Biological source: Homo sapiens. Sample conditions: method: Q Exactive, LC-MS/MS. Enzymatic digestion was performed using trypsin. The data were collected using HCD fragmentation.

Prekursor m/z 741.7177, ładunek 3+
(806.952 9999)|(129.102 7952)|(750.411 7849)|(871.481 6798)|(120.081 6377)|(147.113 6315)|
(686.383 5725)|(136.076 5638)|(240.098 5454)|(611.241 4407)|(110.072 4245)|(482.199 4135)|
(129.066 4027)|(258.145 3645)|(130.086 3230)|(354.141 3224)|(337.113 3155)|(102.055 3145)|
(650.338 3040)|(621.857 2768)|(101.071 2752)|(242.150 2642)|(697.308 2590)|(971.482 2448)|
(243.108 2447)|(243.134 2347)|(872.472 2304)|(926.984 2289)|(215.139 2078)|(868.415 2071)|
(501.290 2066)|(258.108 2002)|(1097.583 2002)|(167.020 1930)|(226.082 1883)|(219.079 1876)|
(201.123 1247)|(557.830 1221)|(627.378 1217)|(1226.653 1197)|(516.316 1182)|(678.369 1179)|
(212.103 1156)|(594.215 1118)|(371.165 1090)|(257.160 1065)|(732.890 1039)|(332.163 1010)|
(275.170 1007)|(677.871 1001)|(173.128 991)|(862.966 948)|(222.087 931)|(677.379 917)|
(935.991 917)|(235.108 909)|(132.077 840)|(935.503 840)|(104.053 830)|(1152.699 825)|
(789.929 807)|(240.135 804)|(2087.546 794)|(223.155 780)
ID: [-17.0265]-QQNQELQEQLRSLEQLQK [99%]
Modifications: cyclisation to pyroglutamate on the N-terminus; Formula: C93H155N29O34; Theoretical neutral mass: 2222.1291 Da; Share of listed intensity explained: 68%; Bonds covered: 12 of 17; Species: Homo sapiens; Measured neutral mass: 2222.131 Da
Identified fragments: 101.07 -> imm(Q), 102.06 -> imm(E), 129.10 -> y1-H2O, 130.09 -> y1-NH3, 147.11 -> y1, 173.13 -> int SL-CO, 201.12 -> int SL, 212.10 -> a2, 215.14 -> int EL-CO, 222.09 -> b2-H2O, 240.10 -> b2, 242.15 -> int LQ, 243.11 -> int QN, 243.13 -> int EL, 257.16 -> y2-H2O, 258.11 -> int QE, 258.15 -> y2-NH3, 275.17 -> y2, 337.11 -> b3-NH3, 354.14 -> b3, 371.17 -> int QNQ, 482.20 -> b4, 501.29 -> y8++, 516.32 -> y4, 557.83 -> y9++, 594.22 -> b5-NH3, 611.24 -> b5, 621.86 -> y10++, 677.38 -> y11-H2O++, 677.87 -> y11-NH3++, 678.37 -> y11-NH3++ M+1, 686.38 -> y11++, 750.41 -> y12++, 806.95 -> y13++, 862.97 -> y14-NH3++, 871.48 -> y14++, 926.98 -> y15-NH3++, 935.50 -> y15++